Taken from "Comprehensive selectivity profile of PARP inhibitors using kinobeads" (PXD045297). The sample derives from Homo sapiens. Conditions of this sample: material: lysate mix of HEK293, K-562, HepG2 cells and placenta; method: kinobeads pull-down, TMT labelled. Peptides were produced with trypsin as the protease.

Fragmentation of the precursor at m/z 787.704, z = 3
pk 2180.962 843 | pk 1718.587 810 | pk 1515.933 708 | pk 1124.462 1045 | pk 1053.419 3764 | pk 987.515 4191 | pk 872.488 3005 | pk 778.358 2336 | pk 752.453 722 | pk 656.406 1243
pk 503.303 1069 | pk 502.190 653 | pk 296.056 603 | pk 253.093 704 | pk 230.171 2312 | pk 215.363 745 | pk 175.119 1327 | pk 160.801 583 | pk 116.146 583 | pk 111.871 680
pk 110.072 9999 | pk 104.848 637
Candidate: [TMT6plex]-SSVC[Carbamidomethyl]DC[Carbamidomethyl]DALHDSESPLLAR
Estimated confidence: strong, 90%
Formula: C93[13C]4H158N27[15N]O36S2
Intensity explained: 80%
Cleavages seen: 8 of 18
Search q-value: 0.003
From protein: NUAK family SNF1-like kinase 1 (NUAK1, O60285)
Location: 312-330
Order not shown by the fragments: S1-V3, C4-D5, C6-D7, L9-H10, S12-E13, S14-A18
Assigned peaks: y1 (175.119), y6 (656.406), y8 (872.488), y9 (987.515), b3 (503.303), b5 (778.358), b7 (1053.419), b8 (1124.462), internal-HD (253.093), immonium H (110.072), whole tag (230.171)